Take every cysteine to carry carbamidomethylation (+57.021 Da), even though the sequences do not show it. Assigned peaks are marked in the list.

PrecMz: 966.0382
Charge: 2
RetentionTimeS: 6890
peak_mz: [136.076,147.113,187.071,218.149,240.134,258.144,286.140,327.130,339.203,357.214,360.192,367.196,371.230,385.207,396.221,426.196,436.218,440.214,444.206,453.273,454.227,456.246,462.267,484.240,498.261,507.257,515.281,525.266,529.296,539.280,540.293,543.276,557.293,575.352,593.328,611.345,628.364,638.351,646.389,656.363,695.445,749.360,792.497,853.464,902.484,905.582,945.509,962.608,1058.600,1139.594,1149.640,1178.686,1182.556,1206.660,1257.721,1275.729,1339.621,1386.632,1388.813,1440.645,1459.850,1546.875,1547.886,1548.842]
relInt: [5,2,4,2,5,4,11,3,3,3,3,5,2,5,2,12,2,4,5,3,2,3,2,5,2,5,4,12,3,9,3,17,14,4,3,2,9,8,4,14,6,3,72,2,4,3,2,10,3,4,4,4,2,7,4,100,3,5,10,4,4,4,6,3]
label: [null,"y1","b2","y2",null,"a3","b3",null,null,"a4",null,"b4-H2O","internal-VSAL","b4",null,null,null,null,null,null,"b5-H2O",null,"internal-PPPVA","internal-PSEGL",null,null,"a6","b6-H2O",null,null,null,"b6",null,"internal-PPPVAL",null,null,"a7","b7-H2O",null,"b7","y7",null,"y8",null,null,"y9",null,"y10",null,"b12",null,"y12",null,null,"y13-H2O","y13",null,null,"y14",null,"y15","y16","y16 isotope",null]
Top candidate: EGVVSALPSEGLPPPVALAK [very likely]
Elemental formula: C88H147N21O27; Mass error: -8.1 ppm; Cleavages seen: 13 of 19; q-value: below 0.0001; Order not fixed by the main ion series: E1-G2, S9-E10, P14-L18

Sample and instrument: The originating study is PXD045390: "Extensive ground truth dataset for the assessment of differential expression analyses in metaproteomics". Protein digestion was performed with trypsin. For these measurements the instrument was Orbitrap Exploris 480 and fragmentation was done by HCD.